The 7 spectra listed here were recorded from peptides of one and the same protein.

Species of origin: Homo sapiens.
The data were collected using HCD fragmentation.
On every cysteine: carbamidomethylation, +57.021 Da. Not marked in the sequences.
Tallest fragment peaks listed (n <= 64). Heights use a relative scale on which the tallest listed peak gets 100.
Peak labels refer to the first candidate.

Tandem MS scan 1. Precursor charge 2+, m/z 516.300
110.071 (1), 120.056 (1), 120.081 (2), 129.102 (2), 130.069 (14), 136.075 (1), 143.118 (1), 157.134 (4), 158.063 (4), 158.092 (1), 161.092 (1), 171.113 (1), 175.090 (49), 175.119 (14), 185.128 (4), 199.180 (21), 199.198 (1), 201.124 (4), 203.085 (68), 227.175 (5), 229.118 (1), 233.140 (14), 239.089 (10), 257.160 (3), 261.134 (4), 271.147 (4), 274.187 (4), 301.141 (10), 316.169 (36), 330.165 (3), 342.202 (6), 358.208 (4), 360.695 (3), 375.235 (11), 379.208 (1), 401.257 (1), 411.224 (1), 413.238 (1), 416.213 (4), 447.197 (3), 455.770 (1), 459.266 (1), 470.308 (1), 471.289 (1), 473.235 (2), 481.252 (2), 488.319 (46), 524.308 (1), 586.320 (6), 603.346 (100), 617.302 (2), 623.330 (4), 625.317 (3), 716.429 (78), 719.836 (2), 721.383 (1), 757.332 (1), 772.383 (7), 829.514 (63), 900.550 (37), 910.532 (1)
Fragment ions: y1 175.119; y2 274.187; y3 375.235; y4 488.319; y5 603.346; y6 716.429; y7 829.514; y8 900.550; b2 203.085; b3 316.169; y1-NH3 158.092; y2-NH3 257.160; y3-NH3 358.208; y4-H2O 470.308; y4-NH3 471.289; y5-NH3 586.320; a2 175.090; AL-CO internal 157.134; AL internal 185.128; LI-CO internal 199.180; TV internal 201.124; LI internal 227.175; ID internal 229.118; DIT internal 330.165; LID internal 342.202; ALID internal 413.238
Match: MALIDITVR [99%]

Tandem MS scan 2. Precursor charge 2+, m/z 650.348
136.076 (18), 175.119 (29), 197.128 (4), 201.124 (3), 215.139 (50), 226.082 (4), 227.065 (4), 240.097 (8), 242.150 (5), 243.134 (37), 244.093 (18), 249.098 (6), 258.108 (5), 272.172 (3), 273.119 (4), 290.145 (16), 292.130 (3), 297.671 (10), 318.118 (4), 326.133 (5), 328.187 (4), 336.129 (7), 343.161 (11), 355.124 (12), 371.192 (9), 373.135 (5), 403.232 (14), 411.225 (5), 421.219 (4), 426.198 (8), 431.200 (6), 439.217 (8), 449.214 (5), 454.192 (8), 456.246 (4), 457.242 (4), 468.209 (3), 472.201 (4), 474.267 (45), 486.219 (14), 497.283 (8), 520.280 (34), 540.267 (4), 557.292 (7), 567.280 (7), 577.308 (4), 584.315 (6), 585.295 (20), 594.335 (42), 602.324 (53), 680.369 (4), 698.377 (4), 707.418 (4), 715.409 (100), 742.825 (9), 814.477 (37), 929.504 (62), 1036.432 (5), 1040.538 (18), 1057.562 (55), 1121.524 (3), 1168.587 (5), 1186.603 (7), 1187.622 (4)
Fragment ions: y1 175.119; y2 290.145; y3 403.232; y4 474.267; y5 602.324; y6 715.409; y7 814.477; y8 929.504; y9 1057.562; y10 1186.603; b2 243.134; b3 371.192; b4 486.219; b6 698.377; y2-NH3 273.119; y4-NH3 457.242; y5-H2O 584.315; y8-H2O^2+ 456.246; y9-NH3 1040.538; y9-H2O^2+ 520.280; y10-H2O 1168.587; b4-H2O 468.209; b5-H2O 567.280; a2 215.139; EQ-H2O internal 240.097; LQ internal 242.150; QD internal 244.093; EQ internal 258.108; DVL internal 328.187; QDV internal 343.161; EQD-H2O internal 355.124; EQD internal 373.135; EQDV internal 472.201
Match: LEQDVLQAIDR [99%]

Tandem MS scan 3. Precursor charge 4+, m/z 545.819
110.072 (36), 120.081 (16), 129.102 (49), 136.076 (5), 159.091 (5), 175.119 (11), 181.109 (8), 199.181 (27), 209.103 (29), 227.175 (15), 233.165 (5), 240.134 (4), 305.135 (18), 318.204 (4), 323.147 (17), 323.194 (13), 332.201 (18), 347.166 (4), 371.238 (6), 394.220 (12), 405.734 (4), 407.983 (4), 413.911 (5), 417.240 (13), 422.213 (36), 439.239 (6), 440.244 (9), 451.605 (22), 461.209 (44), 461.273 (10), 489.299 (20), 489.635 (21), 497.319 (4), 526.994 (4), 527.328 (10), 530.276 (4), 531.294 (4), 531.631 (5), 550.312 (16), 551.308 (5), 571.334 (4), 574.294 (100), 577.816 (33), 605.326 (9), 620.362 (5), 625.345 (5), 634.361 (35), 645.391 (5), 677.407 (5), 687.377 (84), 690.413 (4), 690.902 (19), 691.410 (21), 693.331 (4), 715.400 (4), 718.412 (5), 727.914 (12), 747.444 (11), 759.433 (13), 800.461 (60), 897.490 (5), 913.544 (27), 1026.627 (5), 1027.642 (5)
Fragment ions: y3 347.166; y4 461.209; y5 574.294; y6 687.377; y7 800.461; y8 913.544; y9 1026.627; y13^2+ 759.433; b2 209.103; b3 323.147; b4 422.213; b5 550.312; b6^2+ 332.201; b7^2+ 405.734; b8 897.490; b10^2+ 577.816; b11^2+ 634.361; b12^2+ 690.902; b13^2+ 747.444; b3-H2O 305.135; b6-H2O^2+ 323.194; b8-H2O^2+ 440.244; a2 181.109; a4 394.220; LL-CO internal 199.181; LL internal 227.175; LLNR internal 497.319; H immonium 110.072; F immonium 120.081; b12^2+ isotope 691.410
Match: HANVKIFSEKLLLLLNRGD [99%]

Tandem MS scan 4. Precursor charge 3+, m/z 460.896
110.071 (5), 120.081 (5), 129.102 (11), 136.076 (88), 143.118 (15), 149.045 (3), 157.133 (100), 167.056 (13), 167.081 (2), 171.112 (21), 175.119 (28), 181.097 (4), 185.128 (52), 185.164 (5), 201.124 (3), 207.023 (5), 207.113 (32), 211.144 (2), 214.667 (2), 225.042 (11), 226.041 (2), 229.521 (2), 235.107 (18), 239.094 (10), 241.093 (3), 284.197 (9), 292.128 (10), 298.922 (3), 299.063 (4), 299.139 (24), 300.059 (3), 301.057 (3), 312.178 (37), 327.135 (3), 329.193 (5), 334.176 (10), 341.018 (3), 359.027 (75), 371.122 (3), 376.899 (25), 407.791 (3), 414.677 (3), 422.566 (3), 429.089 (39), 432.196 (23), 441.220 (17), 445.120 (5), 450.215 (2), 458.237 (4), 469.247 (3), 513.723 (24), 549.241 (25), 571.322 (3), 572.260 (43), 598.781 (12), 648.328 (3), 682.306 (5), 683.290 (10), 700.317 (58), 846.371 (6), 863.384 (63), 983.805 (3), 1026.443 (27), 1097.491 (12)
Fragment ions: y1 175.119; y2 312.178; y3 441.220; y4 572.260; y5 700.317; y6 863.384; y6^2+ 432.196; y7 1026.443; y7^2+ 513.723; y8 1097.491; y8^2+ 549.241; y9^2+ 598.781; b2 185.128; b3 284.197; y5-H2O 682.306; y5-NH3 683.290; a2 157.133; VA-CO internal 143.118; VA internal 171.112; AY-CO internal 207.113; AY internal 235.107; YQ internal 292.128; YY-CO internal 299.139; YY internal 327.135; VAY internal 334.176; H immonium 110.071; Y immonium 136.076
Match: ALVAYYQMEHR [99%]

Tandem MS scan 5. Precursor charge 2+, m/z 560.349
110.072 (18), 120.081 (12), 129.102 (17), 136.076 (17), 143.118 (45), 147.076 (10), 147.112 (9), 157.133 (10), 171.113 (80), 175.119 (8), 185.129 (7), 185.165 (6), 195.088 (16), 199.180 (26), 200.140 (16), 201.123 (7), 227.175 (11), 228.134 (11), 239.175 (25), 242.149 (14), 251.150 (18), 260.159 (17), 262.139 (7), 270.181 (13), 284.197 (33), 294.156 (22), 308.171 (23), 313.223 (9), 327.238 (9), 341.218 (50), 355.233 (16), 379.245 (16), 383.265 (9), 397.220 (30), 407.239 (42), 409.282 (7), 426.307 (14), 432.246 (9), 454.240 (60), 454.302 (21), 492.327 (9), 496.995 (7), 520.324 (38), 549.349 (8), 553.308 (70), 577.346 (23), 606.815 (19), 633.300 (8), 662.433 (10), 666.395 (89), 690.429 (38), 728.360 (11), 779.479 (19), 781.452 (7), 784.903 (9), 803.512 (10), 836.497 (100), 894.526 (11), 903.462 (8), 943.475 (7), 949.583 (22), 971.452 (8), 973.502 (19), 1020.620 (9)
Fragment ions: y1 147.076; y2 260.159; y3 397.220; y4 454.240; y5 553.308; y6 666.395; y7 779.479; y8 836.497; y9 949.583; y10 1020.620; b2 171.113; b3 284.197; b4 341.218; b5 454.302; y2-H2O 242.149; a2 143.118; a4 313.223; a5 426.307; AI-CO internal 157.133; AI internal 185.129; GH internal 195.088; II-CO internal 199.180; II internal 227.175; HI internal 251.150; IVG internal 270.181; VGH internal 294.156; GHI internal 308.171; AIGI internal 355.233; GIIV internal 383.265; IVGH internal 407.239; H immonium 110.072
Match: VAIGIIVGHIQ [99%]

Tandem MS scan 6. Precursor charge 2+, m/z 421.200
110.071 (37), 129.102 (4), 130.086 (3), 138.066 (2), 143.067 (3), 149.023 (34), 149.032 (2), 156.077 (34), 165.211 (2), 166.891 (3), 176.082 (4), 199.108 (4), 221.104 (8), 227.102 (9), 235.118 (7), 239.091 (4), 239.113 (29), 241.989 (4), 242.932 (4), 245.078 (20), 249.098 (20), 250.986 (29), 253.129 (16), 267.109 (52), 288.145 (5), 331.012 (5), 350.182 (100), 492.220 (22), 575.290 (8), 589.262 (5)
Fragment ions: y1 156.077; y2 253.129; y3 350.182; y5 575.290; y5^2+ 288.145; b2 267.109; b4 492.220; b5 589.262; y1-H2O 138.066; y2-H2O 235.118; b2-H2O 249.098; a2 239.113; EP-CO internal 199.108; EP internal 227.102; H immonium 110.071
Match: HEPQPPH [90%]

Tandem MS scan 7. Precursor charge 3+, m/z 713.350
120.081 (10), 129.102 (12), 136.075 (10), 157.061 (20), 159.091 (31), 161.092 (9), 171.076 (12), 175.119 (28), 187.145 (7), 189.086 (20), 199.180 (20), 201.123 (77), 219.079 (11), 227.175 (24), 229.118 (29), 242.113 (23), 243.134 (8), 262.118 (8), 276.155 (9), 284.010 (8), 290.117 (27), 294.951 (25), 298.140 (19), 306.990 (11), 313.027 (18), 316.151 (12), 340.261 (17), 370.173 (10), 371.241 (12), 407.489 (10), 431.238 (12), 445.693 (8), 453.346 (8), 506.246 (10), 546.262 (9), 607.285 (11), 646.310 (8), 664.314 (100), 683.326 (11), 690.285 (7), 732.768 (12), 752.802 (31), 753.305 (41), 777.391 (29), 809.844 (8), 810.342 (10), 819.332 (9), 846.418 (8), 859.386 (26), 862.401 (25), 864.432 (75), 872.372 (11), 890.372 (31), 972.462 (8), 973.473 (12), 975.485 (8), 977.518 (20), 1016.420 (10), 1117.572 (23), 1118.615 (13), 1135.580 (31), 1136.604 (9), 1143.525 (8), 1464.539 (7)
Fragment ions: y2 276.155; y4 506.246; y5 607.285; y6 664.314; y7 777.391; y8 864.432; y9 977.518; y11 1135.580; y19^2+ 975.485; b2 189.086; b7 690.285; b8 819.332; b9 890.372; y1-H2O 129.102; y6-H2O 646.310; y8-H2O 846.418; y11-H2O 1117.572; b2-H2O 171.076; b3-H2O 242.113; b9-H2O 872.372; b12-H2O 1143.525; a2 161.092
Match: TSASDDLEALGTLSLGTTEEK [99%]

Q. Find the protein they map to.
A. NCK-interacting protein with SH3 domain (NCKIPSD, Q9NZQ3).

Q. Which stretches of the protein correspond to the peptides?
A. LEQDVLQAIDR (59-69), TSASDDLEALGTLSLGTTEEK (281-301), VAIGIIVGHIQ (333-343), ALVAYYQMEHR (443-453), HANVKIFSEKLLLLLNRGD (580-598), HEPQPPH (606-612), MALIDITVR (637-645).

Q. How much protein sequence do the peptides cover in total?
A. Residue count: 89 covered of 722 total (12%).